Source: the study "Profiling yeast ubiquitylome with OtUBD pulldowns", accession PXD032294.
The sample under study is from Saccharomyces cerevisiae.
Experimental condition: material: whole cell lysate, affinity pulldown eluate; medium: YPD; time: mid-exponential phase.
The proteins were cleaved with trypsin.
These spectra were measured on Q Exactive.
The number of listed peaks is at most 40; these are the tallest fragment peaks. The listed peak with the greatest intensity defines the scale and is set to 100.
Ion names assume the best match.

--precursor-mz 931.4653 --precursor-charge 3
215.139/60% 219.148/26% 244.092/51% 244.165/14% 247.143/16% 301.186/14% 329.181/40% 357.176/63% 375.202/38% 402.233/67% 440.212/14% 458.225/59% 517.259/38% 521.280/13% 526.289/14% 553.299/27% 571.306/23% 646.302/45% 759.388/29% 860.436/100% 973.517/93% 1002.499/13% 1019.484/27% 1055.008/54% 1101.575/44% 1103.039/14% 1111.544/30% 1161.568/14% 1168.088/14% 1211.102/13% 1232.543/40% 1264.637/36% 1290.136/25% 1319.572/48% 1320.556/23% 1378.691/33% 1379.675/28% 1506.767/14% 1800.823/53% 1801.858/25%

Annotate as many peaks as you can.
m/z 244.165: y(2) +PK
m/z 301.186: y(3) +G
m/z 402.233: y(4) +T
m/z 517.259: y(5) +D
m/z 646.302: y(6) +E
m/z 759.388: y(7) +I
m/z 860.436: y(8) +T
m/z 973.517: y(9) +I
m/z 1101.575: y(10) +Q
m/z 1264.637: y(11) +Y
m/z 1378.691: y(12) +N
m/z 1506.767: y(13) +K
m/z 1019.484: y(18)^2
m/z 1055.008: y(19)^2 +A
m/z 1111.544: y(20)^2 +L
m/z 1168.088: y(21)^2 +L
m/z 215.139: b(2) +TL
m/z 329.181: b(3) +N
m/z 458.225: b(4) +E
m/z 571.306: b(5) +L
m/z 1103.039: y(20)-NH3^2
m/z 440.212: b(4)-H2O
m/z 553.299: b(5)-H2O
m/z 1801.858: b(16)-H2O
m/z 244.092: internal-NE
m/z 357.176: internal-LNE

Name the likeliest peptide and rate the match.
1. TLNELLAAEDTDKNYQITIEDTGPK, near certain